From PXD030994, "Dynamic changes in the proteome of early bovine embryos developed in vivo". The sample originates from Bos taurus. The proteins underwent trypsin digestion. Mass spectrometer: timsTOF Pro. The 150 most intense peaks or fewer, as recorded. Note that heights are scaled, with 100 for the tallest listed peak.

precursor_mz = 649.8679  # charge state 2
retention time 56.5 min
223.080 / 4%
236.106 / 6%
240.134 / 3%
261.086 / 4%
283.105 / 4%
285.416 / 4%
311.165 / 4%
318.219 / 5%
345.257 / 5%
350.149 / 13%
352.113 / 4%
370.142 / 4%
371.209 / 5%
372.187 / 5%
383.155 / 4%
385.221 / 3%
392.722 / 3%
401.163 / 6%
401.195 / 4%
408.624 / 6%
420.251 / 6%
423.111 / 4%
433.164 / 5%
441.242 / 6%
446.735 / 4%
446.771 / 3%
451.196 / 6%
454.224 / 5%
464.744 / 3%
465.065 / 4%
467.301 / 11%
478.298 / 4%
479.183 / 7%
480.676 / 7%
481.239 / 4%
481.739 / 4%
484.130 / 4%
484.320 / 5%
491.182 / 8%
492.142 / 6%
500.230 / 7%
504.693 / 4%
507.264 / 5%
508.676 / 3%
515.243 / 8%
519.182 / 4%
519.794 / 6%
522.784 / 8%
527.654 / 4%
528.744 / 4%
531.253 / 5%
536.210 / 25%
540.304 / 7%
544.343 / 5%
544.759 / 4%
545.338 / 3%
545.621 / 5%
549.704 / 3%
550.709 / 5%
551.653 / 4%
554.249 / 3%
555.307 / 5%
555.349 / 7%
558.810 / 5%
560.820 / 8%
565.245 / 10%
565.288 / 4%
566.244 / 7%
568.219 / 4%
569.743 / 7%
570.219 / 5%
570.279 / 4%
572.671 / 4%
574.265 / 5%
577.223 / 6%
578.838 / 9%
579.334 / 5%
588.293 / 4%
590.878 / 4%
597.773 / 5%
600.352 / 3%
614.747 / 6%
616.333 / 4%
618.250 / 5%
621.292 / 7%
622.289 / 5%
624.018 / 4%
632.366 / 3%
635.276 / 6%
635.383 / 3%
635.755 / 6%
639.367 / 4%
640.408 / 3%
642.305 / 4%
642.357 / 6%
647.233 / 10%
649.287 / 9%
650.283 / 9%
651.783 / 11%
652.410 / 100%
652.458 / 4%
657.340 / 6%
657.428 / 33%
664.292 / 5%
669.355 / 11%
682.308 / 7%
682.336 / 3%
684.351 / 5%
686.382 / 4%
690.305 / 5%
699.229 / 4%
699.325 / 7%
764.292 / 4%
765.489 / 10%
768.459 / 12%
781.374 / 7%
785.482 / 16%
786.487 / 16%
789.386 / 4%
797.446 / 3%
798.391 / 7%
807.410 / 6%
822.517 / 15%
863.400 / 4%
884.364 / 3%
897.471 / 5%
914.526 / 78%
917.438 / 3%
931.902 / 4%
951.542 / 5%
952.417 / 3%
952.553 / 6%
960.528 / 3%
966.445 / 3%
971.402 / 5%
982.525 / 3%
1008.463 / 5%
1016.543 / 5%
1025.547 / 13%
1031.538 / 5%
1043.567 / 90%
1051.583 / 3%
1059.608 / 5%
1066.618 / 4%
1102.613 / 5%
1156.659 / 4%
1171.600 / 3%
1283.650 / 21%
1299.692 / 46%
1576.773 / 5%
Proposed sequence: AAIEEQLQAVVK (confidence 99%)
Modified residues: none
Formula: C57H99N15O19
Theoretical neutral mass: 1297.7242 Da
Precursor error: -2.2 ppm
Explained intensity: 26%
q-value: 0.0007
Source protein: Golgin B1 (GOLGB1, A0AAA9SMB5)
Location: 1094-1105
Labelled peaks: 1043.567 y9, 914.526 y8, 657.428 y6, 786.487 y7 13C, 785.482 y7, 1025.547 y9-18, 768.459 y7-17, 578.838 y10^2, 500.230 int. IEEQ, 441.242 int. QLQA, 544.343 y5, 579.334 y10^2 13C, 1156.659 y10, 642.305 b6, 640.408 y6-17